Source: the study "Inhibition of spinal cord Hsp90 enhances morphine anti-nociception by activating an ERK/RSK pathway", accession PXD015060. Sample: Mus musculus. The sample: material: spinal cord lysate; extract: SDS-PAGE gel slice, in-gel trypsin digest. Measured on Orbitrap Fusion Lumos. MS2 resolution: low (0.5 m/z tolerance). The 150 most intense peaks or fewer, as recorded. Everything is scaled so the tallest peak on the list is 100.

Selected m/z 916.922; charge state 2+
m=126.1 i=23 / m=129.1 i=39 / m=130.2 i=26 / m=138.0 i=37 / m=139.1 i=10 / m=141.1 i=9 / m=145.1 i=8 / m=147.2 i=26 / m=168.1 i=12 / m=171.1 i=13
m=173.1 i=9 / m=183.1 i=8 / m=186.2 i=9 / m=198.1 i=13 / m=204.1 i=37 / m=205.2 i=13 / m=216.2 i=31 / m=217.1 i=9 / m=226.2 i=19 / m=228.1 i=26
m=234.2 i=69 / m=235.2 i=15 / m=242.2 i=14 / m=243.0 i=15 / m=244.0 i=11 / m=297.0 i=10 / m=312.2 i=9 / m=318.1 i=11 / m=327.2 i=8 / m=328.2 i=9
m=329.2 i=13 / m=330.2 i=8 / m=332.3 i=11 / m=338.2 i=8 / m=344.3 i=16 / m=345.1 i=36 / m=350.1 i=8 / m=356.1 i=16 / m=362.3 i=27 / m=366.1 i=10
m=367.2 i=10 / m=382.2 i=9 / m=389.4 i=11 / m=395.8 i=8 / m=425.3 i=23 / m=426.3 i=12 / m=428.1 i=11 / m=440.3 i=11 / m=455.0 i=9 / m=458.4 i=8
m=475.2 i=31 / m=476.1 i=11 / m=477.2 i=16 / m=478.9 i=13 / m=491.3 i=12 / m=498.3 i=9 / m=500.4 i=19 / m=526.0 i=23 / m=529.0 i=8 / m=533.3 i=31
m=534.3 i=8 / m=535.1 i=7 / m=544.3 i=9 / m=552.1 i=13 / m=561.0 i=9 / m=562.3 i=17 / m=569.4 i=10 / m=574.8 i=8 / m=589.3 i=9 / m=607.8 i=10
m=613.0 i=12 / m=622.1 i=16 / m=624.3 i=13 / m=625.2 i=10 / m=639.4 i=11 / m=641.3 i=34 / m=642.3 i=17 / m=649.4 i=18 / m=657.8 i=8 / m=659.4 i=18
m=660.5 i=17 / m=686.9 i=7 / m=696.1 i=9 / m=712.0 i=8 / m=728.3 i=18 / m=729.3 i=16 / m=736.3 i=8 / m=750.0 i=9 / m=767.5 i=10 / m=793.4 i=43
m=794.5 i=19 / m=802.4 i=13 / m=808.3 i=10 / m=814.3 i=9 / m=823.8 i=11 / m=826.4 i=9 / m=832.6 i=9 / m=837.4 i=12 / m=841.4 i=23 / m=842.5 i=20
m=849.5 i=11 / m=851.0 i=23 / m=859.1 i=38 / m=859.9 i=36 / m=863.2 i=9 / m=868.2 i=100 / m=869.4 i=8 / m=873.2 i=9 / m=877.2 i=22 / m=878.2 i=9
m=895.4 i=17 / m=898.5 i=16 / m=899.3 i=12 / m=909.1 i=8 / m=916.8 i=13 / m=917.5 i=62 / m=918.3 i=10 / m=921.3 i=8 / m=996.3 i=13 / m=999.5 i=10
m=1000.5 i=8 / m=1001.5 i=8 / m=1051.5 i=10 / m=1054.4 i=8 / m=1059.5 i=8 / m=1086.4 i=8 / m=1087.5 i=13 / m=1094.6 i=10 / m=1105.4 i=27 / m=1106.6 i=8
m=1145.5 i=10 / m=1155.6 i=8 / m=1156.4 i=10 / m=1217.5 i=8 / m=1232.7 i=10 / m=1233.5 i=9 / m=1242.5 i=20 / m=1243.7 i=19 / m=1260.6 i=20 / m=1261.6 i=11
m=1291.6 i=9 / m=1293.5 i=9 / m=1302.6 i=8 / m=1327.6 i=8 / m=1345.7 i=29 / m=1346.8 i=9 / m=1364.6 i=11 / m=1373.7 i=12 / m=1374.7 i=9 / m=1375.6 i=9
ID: RAQSTDS(+79.97)LGTSSSLQSK
Certainty: weak, 45%
Alternative assignments: RAQST(+79.97)DSLGTSSSLQSK (very weak, 25%); RAQS(+79.97)TDSLGTSSSLQSK (very weak, 15%); RAQSTDSLGT(+79.97)SSSLQSK (very weak, 5%)
Positional isomers that this scan does not fully resolve.
From protein: Rab GTPase-binding effector protein 1 (Rabep1, O35551) | Position in protein: 404-420
Interpreted peaks for the first candidate: a1 (129.1) | y1 (147.2) | y2-H2O (216.2) | b2 (228.1) | y2 (234.2) | a3 (328.2) | b3-H2O (338.2) | b3 (356.1) | y3 (362.3) | b4-H2O (425.3) | y4 (475.2) | y4 isotope (476.1) | b5 (544.3) | y5 (562.3) | b6-H2O (641.3) | y6 (649.4) | b6 (659.4) | y13-H2O 2+ (686.9) | b7-H3PO4 (728.3) | b7-H2O (808.3) | b7 (826.4) | y8 (837.4) | b8-H3PO4 (841.4) | precursor-H3PO4 2+ (868.2) | b9-H3PO4 (898.5) | b8-H2O (921.3) | b9 (996.3) | b10-H3PO4 (999.5) | b10-H3PO4 isotope (1000.5) | b11-H3PO4 (1086.4) | b13-H3PO4 (1260.6) | b13-H3PO4 isotope (1261.6) | b14-H3PO4 or y13-NH3 (1373.7)